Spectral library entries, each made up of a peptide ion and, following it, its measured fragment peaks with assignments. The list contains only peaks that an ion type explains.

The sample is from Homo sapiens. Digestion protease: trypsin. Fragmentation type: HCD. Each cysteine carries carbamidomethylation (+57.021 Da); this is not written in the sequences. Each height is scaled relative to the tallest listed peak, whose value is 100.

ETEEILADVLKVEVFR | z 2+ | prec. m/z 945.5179
(102.055,45) = a1
(120.081,51) = F immonium
(175.119,38) = y1
(203.102,17) = a2
(213.087,51) = b2-H2O
(215.139,17) = int(EI-CO)
(227.175,9) = int(IL)
(231.097,40) = b2
(241.082,51) = int(EE-H2O)
(243.134,15) = int(EI)
(259.092,80) = int(EE)
(300.156,13) = int(LAD)
(322.185,10) = y2
(342.129,65) = b3-H2O
(354.164,11) = int(EEI-H2O)
(360.140,43) = b3
(372.177,18) = int(EEI)
(399.222,9) = int(LADV)
(421.255,21) = y3
(471.172,46) = b4-H2O
(473.225,10) = int(TEEI)
(489.183,56) = b4
(550.300,25) = y4
(574.270,13) = a5
(584.257,21) = b5-H2O
(602.268,21) = b5
(644.881,9) = y11²⁺
(649.367,35) = y5
(777.461,39) = y6
(890.545,44) = y7
(989.616,52) = y8
(1104.642,67) = y9
(1175.678,100) = y10
(1288.764,80) = y11
(1401.858,15) = y12
(1402.851,18) = y12 isotope
P(correct): 99%

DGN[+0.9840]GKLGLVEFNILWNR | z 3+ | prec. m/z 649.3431
(102.055,24) = E immonium
(120.081,99) = F immonium
(145.061,5) = a2
(159.091,8) = W immonium
(173.054,6) = b2
(175.119,25) = y1
(199.180,8) = int(IL-CO)
(200.139,7) = int(NI-CO)
(227.175,6) = int(IL)
(228.136,8) = int(NI)
(262.118,24) = int(FN)
(289.162,10) = y2
(391.162,6) = int(EFN)
(458.211,6) = y3-NH3
(475.241,75) = y3
(571.291,8) = y4-NH3
(588.325,100) = y4
(701.414,40) = y5
(756.384,29) = b8
(815.456,33) = y6
(855.458,12) = b9
(962.512,19) = y7
(984.499,26) = b10
(1091.566,8) = y8
(1245.603,10) = b12
P(correct): 99%

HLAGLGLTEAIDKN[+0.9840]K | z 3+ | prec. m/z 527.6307
(102.056,27) = E immonium
(110.072,100) = H immonium
(129.103,86) = y1-H2O
(130.087,33) = y1-NH3
(147.113,32) = y1
(187.108,6) = y3-NH3²⁺
(223.156,20) = a2
(242.151,6) = int(LAG)
(244.129,18) = y4-H2O²⁺
(251.150,27) = b2
(262.141,10) = y2
(302.136,7) = int(TEA)
(379.210,8) = b4
(390.238,8) = y3
(492.296,9) = b5
(505.264,10) = y4
(521.321,12) = a6
(549.316,32) = b6
(618.347,6) = y5
(662.404,11) = b7
(689.385,13) = y6
(818.428,8) = y7
P(correct): 90%